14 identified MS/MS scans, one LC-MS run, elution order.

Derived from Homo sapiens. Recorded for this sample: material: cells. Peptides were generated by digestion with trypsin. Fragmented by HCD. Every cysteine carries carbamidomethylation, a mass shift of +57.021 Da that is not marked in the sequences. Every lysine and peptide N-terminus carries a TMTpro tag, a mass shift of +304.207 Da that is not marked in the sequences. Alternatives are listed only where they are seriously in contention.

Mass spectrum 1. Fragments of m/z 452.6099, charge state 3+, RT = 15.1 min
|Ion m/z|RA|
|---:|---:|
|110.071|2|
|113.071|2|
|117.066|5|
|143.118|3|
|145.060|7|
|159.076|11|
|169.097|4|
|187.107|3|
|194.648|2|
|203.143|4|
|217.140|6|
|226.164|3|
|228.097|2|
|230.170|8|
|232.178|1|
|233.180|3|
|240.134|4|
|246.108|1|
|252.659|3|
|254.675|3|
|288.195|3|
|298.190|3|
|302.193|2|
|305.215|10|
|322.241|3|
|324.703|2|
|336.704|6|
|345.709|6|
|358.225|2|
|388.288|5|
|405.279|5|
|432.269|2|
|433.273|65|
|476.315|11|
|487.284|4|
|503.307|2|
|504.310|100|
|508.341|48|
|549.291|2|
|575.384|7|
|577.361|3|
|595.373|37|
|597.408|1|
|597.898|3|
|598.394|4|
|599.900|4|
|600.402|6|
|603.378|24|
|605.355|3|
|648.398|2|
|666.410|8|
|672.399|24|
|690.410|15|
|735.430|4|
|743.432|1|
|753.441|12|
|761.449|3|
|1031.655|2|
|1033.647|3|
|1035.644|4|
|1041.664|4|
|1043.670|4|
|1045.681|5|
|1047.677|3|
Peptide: QAVSASGK
Chance of being right: 0.99
Lower-ranked matches: nothing close
Precursor error: +1.0 ppm; Share of listed intensity explained: 78%; Bond coverage: 7 of 7; Protein's organism: Homo sapiens; Order taken from the database: none
Assignments: 117.066 = int SG-28 | 145.060 = int SG | 159.076 = int SA | 169.097 = int VS-18 | 187.107 = int VS | 226.164 = y1(2+) | 228.097 = int SAS-18 | 246.108 = int SAS | 254.675 = y2(2+) | 298.190 = y3(2+) | 305.215 = intact tag | 324.703 = y4-18(2+) | 405.279 = a1 | 433.273 = b1 | 476.315 = a2 | 487.284 = b2-17 | 504.310 = b2 | 508.341 = y2 | 575.384 = a3 | 577.361 = y3-18 | 595.373 = y3 | 603.378 = b3 | 648.398 = y4-18 | 666.410 = y4 | 672.399 = b4-18 | 690.410 = b4 | 735.430 = y5-18 | 743.432 = b5-18 | 753.441 = y5 | 761.449 = b5

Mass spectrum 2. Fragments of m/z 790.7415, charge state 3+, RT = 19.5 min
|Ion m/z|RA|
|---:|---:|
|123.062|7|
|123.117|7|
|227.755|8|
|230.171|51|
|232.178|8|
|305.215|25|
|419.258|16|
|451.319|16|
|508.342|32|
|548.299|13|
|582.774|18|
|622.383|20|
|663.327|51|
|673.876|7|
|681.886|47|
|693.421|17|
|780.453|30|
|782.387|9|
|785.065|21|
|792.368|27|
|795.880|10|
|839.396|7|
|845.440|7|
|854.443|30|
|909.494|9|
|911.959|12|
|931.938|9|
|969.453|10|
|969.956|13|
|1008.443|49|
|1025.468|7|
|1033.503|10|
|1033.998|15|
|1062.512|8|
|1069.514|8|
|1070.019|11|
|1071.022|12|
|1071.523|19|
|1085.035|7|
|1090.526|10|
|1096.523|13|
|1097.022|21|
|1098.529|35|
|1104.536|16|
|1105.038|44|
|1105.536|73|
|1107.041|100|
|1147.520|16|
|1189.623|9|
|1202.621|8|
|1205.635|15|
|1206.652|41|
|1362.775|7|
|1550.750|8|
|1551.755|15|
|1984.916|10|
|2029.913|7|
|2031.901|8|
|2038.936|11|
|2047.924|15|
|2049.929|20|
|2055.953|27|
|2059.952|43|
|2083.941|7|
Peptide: NEDETDRPSLESANGK
Chance of being right: 0.99
Lower-ranked matches: nothing close
Precursor error: +3.0 ppm; Share of listed intensity explained: 42%; Bond coverage: 12 of 15; Protein's organism: Homo sapiens; Order taken from the database: T5-D6, P8-L10
Assignments: 305.215 = intact tag | 419.258 = b1 | 451.319 = y1 | 508.342 = y2 | 548.299 = b2 | 582.774 = b7(2+) | 622.383 = y3 | 663.327 = b3 | 681.886 = y10(2+) | 693.421 = y4 | 780.453 = y5 | 785.065 = precursor-17(3+) | 792.368 = b4 | 795.880 = b11(2+) | 839.396 = b12(2+) | 845.440 = y13-18(2+) | 854.443 = y13(2+) | 909.494 = y6 | 911.959 = y14(2+) | 931.938 = b14(2+) | 1008.443 = b6 | 1147.520 = b7-17 | 1206.652 = y9 | 1362.775 = y10

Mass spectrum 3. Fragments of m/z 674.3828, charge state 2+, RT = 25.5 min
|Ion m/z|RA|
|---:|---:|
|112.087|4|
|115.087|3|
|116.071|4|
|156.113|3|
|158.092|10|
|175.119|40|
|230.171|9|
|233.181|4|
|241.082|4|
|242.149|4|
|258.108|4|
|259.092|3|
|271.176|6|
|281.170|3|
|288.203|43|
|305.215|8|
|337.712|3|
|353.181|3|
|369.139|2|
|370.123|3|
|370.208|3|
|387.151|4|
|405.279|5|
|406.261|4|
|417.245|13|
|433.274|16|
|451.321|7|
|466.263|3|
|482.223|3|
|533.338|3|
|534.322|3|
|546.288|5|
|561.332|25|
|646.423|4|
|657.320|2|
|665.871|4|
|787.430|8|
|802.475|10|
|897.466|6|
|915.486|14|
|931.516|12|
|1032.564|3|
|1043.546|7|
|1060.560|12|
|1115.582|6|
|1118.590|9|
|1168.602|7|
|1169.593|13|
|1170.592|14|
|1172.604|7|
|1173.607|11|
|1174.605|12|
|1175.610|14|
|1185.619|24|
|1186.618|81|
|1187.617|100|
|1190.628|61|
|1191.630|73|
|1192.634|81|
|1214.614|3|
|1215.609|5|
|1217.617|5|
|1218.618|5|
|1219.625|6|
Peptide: QQLQEELR
Chance of being right: 0.99
Lower-ranked matches: nothing close
Precursor error: +2.4 ppm; Share of listed intensity explained: 29%; Bond coverage: 6 of 7; Order taken from the database: L3-Q4
Assignments: 112.087 = imm. R-17 | 158.092 = y1-17 | 175.119 = y1 | 271.176 = y2-17 | 288.203 = y2 | 305.215 = intact tag | 369.139 = int QEE-18 | 370.208 = int QLQ | 387.151 = int QEE | 405.279 = a1 | 417.245 = y3 | 433.274 = b1 | 533.338 = a2 | 546.288 = y4 | 561.332 = b2 | 646.423 = a3 | 657.320 = y5-17 | 665.871 = precursor-17(2+) | 787.430 = y6 | 802.475 = b4 | 915.486 = y7 | 931.516 = b5 | 1032.564 = a6 | 1060.560 = b6

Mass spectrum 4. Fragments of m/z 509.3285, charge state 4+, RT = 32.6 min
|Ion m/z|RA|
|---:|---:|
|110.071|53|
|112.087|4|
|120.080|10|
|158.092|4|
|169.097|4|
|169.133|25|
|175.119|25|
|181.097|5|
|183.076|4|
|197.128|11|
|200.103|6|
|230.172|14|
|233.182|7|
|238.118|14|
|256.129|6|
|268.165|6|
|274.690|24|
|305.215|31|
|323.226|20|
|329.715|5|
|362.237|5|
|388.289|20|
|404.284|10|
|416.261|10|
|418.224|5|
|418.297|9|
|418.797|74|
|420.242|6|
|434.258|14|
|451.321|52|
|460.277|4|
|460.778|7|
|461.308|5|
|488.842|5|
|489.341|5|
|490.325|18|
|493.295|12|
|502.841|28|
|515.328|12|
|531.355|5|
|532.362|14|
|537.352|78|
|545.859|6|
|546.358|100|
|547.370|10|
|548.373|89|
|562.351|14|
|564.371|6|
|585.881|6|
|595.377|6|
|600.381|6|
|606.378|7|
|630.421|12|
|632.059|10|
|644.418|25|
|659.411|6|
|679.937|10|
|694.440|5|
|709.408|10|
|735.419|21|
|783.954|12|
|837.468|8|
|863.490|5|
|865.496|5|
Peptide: VKPASPVAQPK
Chance of being right: 0.99
Lower-ranked matches: nothing close
Precursor error: +1.5 ppm; Share of listed intensity explained: 57%; Bond coverage: 8 of 10; Protein's organism: Homo sapiens; Order taken from the database: P3-A4, P6-V7
Assignments: 169.097 = int PA | 169.133 = int PV-28 | 197.128 = int PV | 200.103 = int AQ | 238.118 = int PAS-18 | 256.129 = int PAS | 268.165 = int PVA | 274.690 = y2(2+) | 305.215 = intact tag | 404.284 = b1 | 418.797 = b2(2+) | 451.321 = y1 | 502.841 = b4(2+) | 537.352 = b5-18(2+) | 546.358 = b5(2+) | 548.373 = y2 | 585.881 = b6-18(2+) | 644.418 = b7(2+) | 659.411 = y3-17 | 679.937 = b8(2+)

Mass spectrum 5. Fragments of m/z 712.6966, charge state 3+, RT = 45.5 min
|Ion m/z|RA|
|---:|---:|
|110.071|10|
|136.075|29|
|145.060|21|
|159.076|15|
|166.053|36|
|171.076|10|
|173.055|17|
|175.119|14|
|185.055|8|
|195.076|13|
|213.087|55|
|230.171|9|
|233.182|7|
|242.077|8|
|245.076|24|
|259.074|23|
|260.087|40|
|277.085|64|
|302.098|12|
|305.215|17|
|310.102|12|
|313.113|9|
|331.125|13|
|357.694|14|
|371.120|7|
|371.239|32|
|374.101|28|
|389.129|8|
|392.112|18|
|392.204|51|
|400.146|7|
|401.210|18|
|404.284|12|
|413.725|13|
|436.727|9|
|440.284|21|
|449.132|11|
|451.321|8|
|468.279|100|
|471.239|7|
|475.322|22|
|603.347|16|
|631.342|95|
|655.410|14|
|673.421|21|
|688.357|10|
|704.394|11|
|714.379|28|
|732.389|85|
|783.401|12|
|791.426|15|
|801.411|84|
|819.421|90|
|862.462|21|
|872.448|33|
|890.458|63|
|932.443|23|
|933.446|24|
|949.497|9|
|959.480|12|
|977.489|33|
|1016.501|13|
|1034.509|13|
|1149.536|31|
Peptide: VAPTVETSDPYADDPVR
Chance of being right: 0.90
Lower-ranked matches: nothing close
Precursor error: -1.3 ppm; Share of listed intensity explained: 13%; Bond coverage: 6 of 16; Protein's organism: Homo sapiens; Order taken from the database: P3-T4, V5-D9, P10-D14, P15-V16
Assignments: 136.075 = imm. Y | 175.119 = y1 | 305.215 = intact tag | 371.239 = y3 | 404.284 = b1 | 475.322 = b2 | 655.410 = b4-18 | 673.421 = b4 | 932.443 = y8 | 933.446 = y8+i

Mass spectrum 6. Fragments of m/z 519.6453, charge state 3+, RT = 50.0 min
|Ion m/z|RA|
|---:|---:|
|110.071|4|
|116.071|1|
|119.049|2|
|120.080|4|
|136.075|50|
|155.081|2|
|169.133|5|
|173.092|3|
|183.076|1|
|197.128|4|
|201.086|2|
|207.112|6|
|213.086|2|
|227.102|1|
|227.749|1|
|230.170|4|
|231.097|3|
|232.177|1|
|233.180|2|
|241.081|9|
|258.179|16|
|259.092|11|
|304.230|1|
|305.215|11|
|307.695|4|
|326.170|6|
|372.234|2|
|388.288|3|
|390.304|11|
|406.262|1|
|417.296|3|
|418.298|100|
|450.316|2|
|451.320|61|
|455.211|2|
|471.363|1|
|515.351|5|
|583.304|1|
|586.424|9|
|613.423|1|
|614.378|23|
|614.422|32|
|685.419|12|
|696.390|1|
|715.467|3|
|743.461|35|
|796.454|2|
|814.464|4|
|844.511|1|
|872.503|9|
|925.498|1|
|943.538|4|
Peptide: LPVEEAYK
Chance of being right: 0.99
Lower-ranked matches: nothing close
Precursor error: +2.2 ppm; Share of listed intensity explained: 87%; Bond coverage: 7 of 7; Protein's organism: Homo sapiens; Order taken from the database: none
Assignments: 136.075 = imm. Y | 169.133 = int PV-28 | 173.092 = int EA-28 | 183.076 = int EA-18 | 197.128 = int PV | 201.086 = int EA | 231.097 = int EE-28 | 241.081 = int EE-18 | 259.092 = int EE | 305.215 = intact tag | 307.695 = y2(2+) | 326.170 = int PVE | 390.304 = a1 | 418.298 = b1 | 451.320 = y1 | 455.211 = int PVEE | 515.351 = b2 | 586.424 = a3 | 614.378 = y2 | 614.422 = b3 | 685.419 = y3 | 715.467 = a4 | 743.461 = b4 | 796.454 = y4-18 | 814.464 = y4 | 844.511 = a5 | 872.503 = b5 | 925.498 = y5-18 | 943.538 = b6

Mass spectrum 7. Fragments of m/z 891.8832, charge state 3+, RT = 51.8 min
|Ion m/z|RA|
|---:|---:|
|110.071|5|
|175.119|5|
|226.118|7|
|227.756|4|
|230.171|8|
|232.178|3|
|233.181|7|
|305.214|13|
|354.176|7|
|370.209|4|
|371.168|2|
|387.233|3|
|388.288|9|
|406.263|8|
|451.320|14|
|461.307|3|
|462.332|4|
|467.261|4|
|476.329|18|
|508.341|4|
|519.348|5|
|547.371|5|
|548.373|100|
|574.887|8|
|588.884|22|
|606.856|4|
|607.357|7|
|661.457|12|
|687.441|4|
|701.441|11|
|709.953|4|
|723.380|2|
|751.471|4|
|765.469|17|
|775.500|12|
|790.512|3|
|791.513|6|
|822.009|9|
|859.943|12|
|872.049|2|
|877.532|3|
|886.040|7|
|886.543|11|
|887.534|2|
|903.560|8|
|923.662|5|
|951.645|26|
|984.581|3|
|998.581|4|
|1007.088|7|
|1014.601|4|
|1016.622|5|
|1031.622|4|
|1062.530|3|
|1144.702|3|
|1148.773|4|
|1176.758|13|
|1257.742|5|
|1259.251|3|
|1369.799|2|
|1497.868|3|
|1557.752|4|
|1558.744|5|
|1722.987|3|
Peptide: TLKPQPQQLQQNLPK
Chance of being right: 0.99
Lower-ranked matches: nothing close
Precursor error: +4.4 ppm; Share of listed intensity explained: 72%; Bond coverage: 12 of 14; Protein's organism: Homo sapiens; Order taken from the database: P4-Q5, P6-Q7
Assignments: 226.118 = int PQ | 305.214 = intact tag | 354.176 = int QPQ | 370.209 = int QQL | 371.168 = int QQN | 406.263 = b1 | 451.320 = y1 | 467.261 = int PQQL | 476.329 = b3(2+) | 519.348 = b2 | 548.373 = y2 | 588.884 = b5(2+) | 661.457 = y3 | 701.441 = b7(2+) | 723.380 = int PQQLQQ | 765.469 = b8(2+) | 775.500 = y4 | 822.009 = b9(2+) | 877.532 = b10-17(2+) | 886.040 = b10(2+) | 886.543 = b10(2+)+i | 903.560 = y5 | 923.662 = a3 | 951.645 = b3 | 998.581 = b12-17(2+) | 1007.088 = b12(2+) | 1014.601 = y6-17 | 1031.622 = y6 | 1144.702 = y7 | 1148.773 = a5 | 1176.758 = b5 | 1497.868 = y10 | 1722.987 = y12

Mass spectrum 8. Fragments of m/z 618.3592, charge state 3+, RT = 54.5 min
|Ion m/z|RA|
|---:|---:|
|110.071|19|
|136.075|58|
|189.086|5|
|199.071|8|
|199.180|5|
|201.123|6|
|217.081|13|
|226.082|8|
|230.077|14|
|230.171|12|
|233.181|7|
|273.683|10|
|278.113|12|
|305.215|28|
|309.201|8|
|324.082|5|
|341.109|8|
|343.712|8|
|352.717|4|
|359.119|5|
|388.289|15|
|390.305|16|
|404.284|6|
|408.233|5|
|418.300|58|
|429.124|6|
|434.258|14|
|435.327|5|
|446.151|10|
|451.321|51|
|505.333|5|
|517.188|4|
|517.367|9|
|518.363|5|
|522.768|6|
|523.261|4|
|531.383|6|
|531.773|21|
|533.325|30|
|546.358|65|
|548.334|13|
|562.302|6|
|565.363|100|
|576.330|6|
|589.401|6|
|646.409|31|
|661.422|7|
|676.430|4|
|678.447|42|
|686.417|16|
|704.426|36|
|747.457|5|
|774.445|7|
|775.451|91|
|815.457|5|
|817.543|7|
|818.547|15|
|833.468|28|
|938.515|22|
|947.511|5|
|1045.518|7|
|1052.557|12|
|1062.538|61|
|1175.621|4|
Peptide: LQASENDLLNK
Chance of being right: 0.99
Lower-ranked matches: nothing close
Precursor error: +0.3 ppm; Share of listed intensity explained: 55%; Bond coverage: 9 of 10; Protein's organism: Homo sapiens; Order taken from the database: A3-S4
Assignments: 189.086 = int SE-28 | 199.071 = int SE-18 | 217.081 = int SE | 230.077 = int ND | 305.215 = intact tag | 341.109 = int END-18 | 359.119 = int END | 390.305 = a1 | 418.300 = b1 | 446.151 = int SEND | 451.321 = y1 | 518.363 = a2 | 546.358 = b2 | 548.334 = y2-17 | 565.363 = y2 | 589.401 = a3 | 661.422 = y3-17 | 676.430 = a4 | 678.447 = y3 | 686.417 = b4-18 | 704.426 = b4 | 815.457 = b5-18 | 833.468 = b5 | 947.511 = b6 | 1045.518 = b7-17 | 1062.538 = b7 | 1175.621 = b8

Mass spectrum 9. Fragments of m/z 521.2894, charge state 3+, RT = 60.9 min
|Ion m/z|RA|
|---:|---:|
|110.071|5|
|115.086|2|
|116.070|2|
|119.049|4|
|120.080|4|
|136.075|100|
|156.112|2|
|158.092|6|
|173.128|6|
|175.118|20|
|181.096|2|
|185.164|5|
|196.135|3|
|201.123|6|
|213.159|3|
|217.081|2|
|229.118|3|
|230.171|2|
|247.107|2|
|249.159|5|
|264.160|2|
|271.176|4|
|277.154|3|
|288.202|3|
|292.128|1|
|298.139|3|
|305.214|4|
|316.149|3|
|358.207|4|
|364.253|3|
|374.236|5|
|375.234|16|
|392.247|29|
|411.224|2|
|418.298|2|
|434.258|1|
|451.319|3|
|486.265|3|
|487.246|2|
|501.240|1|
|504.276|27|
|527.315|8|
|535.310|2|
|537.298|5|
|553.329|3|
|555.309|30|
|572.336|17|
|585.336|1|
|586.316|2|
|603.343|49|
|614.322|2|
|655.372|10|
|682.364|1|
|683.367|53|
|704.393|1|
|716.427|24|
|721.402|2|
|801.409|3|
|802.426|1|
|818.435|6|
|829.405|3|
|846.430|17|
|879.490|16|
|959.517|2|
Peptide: SYQYLVESIR
Chance of being right: 0.99
Lower-ranked matches: nothing close
Precursor error: -0.6 ppm; Share of listed intensity explained: 87%; Bond coverage: 9 of 9; Protein's organism: Homo sapiens; Order taken from the database: none
Assignments: 136.075 = imm. Y | 158.092 = y1-17 | 173.128 = int SI-28 | 175.118 = y1 | 185.164 = int LV-28 | 201.123 = int SI | 213.159 = int LV | 217.081 = int ES | 229.118 = int VE | 249.159 = int YL-28 | 271.176 = y2-17 | 277.154 = int YL | 288.202 = y2 | 292.128 = int YQ | 298.139 = int VES-18 | 305.214 = intact tag | 316.149 = int VES | 358.207 = y3-17 | 364.253 = a1 | 375.234 = y3 | 392.247 = b1 | 486.265 = y4-18 | 487.246 = y4-17 | 504.276 = y4 | 527.315 = a2 | 537.298 = b2-18 | 555.309 = b2 | 585.336 = y5-18 | 586.316 = y5-17 | 603.343 = y5 | 655.372 = a3 | 683.367 = b3 | 716.427 = y6 | 818.435 = a4 | 829.405 = b4-17 | 846.430 = b4 | 879.490 = y7 | 959.517 = b5

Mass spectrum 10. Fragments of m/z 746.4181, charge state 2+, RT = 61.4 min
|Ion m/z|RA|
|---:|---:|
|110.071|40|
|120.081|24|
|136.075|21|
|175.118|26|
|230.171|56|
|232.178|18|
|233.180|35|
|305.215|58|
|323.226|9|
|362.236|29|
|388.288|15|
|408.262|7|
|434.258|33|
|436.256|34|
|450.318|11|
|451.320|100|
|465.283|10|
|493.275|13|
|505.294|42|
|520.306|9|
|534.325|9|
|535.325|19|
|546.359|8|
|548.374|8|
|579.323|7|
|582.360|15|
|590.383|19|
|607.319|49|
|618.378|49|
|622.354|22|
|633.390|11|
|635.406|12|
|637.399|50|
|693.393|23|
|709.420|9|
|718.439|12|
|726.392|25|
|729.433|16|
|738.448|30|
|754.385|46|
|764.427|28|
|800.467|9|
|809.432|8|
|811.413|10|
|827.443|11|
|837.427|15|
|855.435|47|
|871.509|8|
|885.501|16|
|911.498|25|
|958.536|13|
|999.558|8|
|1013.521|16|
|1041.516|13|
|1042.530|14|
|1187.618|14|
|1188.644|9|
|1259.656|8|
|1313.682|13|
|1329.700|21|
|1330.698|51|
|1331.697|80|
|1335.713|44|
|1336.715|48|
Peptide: GMNFTWK
Chance of being right: 0.99
Lower-ranked matches: nothing close
Precursor error: +1.0 ppm; Share of listed intensity explained: 37%; Bond coverage: 6 of 6; Protein's organism: Homo sapiens; Order taken from the database: none
Assignments: 120.081 = imm. F | 305.215 = intact tag | 362.236 = b1 | 434.258 = y4-18(2+) | 451.320 = y1 | 465.283 = a2 | 493.275 = b2 | 579.323 = a3 | 607.319 = b3 | 637.399 = y2 | 726.392 = a4 | 738.448 = y3 | 754.385 = b4 | 827.443 = a5 | 837.427 = b5-18 | 855.435 = b5 | 999.558 = y5 | 1013.521 = a6 | 1041.516 = b6

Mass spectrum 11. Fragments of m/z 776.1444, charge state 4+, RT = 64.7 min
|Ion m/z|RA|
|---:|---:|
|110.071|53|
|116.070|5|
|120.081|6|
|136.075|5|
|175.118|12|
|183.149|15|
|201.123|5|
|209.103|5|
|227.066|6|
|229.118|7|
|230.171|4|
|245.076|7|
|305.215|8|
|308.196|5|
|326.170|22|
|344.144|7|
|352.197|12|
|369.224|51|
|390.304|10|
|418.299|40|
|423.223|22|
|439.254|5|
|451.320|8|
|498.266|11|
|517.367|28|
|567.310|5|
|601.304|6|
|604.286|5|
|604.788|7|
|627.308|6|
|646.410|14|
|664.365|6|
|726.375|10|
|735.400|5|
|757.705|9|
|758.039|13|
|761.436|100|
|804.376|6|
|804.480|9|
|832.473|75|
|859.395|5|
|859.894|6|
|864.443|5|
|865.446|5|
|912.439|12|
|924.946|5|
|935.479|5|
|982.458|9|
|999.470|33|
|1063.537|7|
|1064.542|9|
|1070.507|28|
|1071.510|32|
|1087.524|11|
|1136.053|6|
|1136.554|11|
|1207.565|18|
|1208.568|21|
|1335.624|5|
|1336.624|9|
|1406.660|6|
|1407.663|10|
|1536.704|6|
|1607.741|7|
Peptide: IVEDAPPIDLQAEAQHASGEVEEPPR
Chance of being right: 0.99
Lower-ranked matches: nothing close
Precursor error: -4.9 ppm; Share of listed intensity explained: 79%; Bond coverage: 16 of 25; Protein's organism: Homo sapiens; Order taken from the database: P6-E13, G19-E20
Assignments: 110.071 = imm. H | 175.118 = y1 | 201.123 = int VE-28 | 209.103 = int HA | 227.066 = int ED-18 | 229.118 = int VE | 245.076 = int ED | 305.215 = intact tag | 308.196 = int PPI | 326.170 = int PID | 344.144 = int VED | 352.197 = y3-17 | 369.224 = y3 | 390.304 = a1 | 418.299 = b1 | 423.223 = int PPID | 439.254 = int PIDL | 498.266 = y4 | 517.367 = b2 | 567.310 = int PIDLQ | 604.286 = y11(2+) | 604.788 = y11(2+)+i | 627.308 = y5 | 646.410 = b3 | 664.365 = int PPIDLQ | 726.375 = y6 | 761.436 = b4 | 804.480 = a5 | 832.473 = b5 | 859.395 = y16-17(2+) | 859.894 = y16-17(2+)+i | 912.439 = y8 | 999.470 = y9 | 1070.507 = y10 | 1071.510 = y10+i | 1207.565 = y11 | 1208.568 = y11+i | 1335.624 = y12 | 1406.660 = y13

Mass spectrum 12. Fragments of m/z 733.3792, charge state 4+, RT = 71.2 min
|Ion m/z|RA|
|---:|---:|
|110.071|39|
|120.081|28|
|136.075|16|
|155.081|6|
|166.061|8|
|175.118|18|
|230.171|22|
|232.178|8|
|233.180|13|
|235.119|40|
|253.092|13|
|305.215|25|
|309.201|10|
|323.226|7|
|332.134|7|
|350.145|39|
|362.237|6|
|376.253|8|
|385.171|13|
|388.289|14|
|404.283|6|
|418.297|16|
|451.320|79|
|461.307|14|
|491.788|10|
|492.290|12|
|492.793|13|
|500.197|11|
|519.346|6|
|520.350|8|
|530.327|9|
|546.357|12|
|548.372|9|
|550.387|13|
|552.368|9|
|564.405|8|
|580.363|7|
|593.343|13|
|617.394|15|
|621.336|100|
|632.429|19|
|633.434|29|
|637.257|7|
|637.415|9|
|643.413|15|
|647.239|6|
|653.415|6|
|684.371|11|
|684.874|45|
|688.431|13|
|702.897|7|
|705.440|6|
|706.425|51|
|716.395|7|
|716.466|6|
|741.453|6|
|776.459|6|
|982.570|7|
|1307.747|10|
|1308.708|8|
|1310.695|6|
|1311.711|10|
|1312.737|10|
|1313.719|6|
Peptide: IQAASEAGEGPFSETYTFSTTK
Chance of being right: 0.90
Lower-ranked matches: nothing close
Precursor error: +1.2 ppm; Share of listed intensity explained: 22%; Bond coverage: 7 of 21; Protein's organism: Homo sapiens; Order taken from the database: S5-S19
Assignments: 120.081 = imm. F | 136.075 = imm. Y | 305.215 = intact tag | 418.297 = b1 | 451.320 = y1 | 546.357 = b2 | 552.368 = y2 | 617.394 = b3 | 653.415 = y3 | 688.431 = b4

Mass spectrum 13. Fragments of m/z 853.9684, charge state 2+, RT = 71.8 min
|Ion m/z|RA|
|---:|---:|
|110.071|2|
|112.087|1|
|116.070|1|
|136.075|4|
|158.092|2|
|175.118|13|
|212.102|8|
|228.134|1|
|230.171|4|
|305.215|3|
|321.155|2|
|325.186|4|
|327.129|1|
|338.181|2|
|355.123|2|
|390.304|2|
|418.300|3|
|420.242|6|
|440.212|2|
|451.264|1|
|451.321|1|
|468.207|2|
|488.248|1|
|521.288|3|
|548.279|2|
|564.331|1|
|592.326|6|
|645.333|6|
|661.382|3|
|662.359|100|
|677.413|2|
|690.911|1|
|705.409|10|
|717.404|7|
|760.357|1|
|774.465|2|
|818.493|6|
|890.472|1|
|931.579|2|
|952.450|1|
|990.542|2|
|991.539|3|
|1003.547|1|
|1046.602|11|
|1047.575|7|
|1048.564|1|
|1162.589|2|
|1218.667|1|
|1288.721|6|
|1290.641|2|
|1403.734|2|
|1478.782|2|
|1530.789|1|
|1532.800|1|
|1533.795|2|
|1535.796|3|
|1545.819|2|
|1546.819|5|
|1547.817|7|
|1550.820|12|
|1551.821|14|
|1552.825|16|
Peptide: LQDLTDVQIMAR
Chance of being right: 0.90
Lower-ranked matches: nothing close
Precursor error: -7.9 ppm; Share of listed intensity explained: 13%; Bond coverage: 5 of 11; Protein's organism: Homo sapiens; Order taken from the database: Q2-D3, T5-D6, V7-A11
Assignments: 112.087 = imm. R-17 | 158.092 = y1-17 | 175.118 = y1 | 305.215 = intact tag | 390.304 = a1 | 418.300 = b1 | 645.333 = y11(2+) | 661.382 = b3 | 717.404 = y6 | 774.465 = b4 | 990.542 = b6

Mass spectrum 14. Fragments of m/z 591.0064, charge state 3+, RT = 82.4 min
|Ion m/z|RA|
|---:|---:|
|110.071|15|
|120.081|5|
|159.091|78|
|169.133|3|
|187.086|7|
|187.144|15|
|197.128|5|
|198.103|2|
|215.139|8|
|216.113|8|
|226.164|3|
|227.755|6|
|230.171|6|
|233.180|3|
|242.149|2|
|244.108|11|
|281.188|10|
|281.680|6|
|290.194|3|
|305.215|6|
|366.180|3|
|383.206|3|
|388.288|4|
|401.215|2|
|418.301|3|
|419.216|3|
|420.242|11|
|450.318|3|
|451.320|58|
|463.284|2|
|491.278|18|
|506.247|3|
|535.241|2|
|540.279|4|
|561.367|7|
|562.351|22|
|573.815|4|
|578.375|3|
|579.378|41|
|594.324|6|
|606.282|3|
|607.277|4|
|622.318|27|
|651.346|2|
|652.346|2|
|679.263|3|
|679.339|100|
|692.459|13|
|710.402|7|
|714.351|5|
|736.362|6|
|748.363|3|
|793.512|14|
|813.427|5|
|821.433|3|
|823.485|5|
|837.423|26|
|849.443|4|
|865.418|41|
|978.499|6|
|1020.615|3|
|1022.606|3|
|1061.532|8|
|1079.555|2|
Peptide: DAMGWLTLQK
Chance of being right: 0.99
Lower-ranked matches: nothing close
Precursor error: -1.2 ppm; Share of listed intensity explained: 78%; Bond coverage: 9 of 9; Protein's organism: Homo sapiens; Order taken from the database: none
Assignments: 159.091 = imm. W | 187.144 = int LT-28 | 197.128 = int LT-18 | 215.139 = int LT | 216.113 = int GW-28 | 226.164 = y1(2+) | 242.149 = int LQ | 244.108 = int GW | 281.680 = y2-17(2+) | 290.194 = y2(2+) | 305.215 = intact tag | 420.242 = b1 | 451.320 = y1 | 463.284 = a2 | 491.278 = b2 | 561.367 = y2-18 | 562.351 = y2-17 | 579.378 = y2 | 594.324 = a3 | 622.318 = b3 | 651.346 = a4 | 679.339 = b4 | 692.459 = y3 | 793.512 = y4 | 837.423 = a5 | 865.418 = b5 | 978.499 = b6 | 1061.532 = b7-18 | 1079.555 = b7